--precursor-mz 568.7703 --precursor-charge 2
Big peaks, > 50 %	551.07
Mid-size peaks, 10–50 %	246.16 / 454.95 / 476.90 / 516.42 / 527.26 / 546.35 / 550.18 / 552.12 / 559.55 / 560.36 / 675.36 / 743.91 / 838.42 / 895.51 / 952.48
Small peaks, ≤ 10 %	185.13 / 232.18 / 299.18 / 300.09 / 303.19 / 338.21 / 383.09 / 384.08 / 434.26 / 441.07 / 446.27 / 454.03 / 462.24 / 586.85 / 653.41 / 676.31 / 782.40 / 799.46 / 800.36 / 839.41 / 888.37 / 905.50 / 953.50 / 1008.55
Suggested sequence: ALNYENEAGR
Confidence: 99%
Precursor mass error: +0.2 ppm | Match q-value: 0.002 | Protein's organism: Saccharomyces cerevisiae | Measured neutral mass: 1135.526 Da | Cleavage: one end was not made by the enzyme | Residues the ladder does not order: A1-L2, N6-E7, G9-R10
Fragment ions: 546.35 (y5), 476.90 (y8++), 838.42 (y7), 952.48 (y8), 675.36 (y6), 338.21 (y6++), 434.26 (a4), 299.18 (b3), 462.24 (b4), 303.19 (y3), 839.41 (y7 M+1), 232.18 (y2), 953.50 (y8 M+1), 676.31 (y6 M+1), 888.37 (b8-NH3), 185.13 (b2), 905.50 (b8)

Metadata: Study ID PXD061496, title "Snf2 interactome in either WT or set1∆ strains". Sample species: Saccharomyces cerevisiae. Proteins were cut into peptides with trypsin. Measurements were performed with Orbitrap Fusion as the instrument. The fragment scans are low resolution (about ±0.5 m/z).